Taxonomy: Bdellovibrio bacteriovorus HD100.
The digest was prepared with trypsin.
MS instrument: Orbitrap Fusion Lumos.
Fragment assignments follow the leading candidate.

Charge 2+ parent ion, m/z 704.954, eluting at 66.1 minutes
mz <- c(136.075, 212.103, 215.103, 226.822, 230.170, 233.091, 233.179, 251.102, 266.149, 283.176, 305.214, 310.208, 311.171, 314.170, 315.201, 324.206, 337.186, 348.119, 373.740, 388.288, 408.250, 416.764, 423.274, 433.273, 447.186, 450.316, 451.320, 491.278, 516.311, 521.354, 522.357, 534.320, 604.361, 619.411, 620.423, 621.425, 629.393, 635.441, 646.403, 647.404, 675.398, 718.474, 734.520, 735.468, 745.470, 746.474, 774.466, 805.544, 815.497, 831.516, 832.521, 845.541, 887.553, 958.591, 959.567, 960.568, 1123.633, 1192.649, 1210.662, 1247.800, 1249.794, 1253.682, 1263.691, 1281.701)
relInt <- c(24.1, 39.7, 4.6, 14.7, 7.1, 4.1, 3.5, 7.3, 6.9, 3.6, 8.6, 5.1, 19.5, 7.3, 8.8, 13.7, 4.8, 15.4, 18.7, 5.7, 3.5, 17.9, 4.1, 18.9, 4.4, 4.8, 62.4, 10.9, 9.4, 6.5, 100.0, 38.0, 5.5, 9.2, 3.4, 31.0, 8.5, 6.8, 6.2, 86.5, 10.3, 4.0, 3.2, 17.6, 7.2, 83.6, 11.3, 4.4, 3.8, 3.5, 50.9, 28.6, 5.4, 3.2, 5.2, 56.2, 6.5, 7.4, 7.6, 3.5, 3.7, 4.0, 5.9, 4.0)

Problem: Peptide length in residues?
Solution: It has 8 residues.

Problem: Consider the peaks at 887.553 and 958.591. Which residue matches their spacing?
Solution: The gap comes to 71.038. The residue that fits is alanine (A), residue mass 71.037.

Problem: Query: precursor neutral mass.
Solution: 1407.893 Da; that is (m/z − 1.00728) times 2.

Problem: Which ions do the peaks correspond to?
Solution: 451.320 y1, 522.357 y2, 635.441 y3, 805.544 y5, 491.278 b2, 604.361 b3, 675.398 b4, 774.466 b5, 887.553 b6, 958.591 b7, 305.214 intact tag

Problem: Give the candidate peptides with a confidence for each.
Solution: (+304.21)-ADIAVIAK(+304.21)
How sure: secure
Probably mixed in: (+304.21)-QTIVVDYSAPNVAK(+304.21), charge 3, m/z 705.08; its peaks: 534.320 b2, 621.425 y3, 647.404 b3, 735.468 y4, 746.474 b4, 832.521 y5, 845.541 b5, 960.568 b6, 1123.633 b7, 1210.662 b8, 1281.701 b9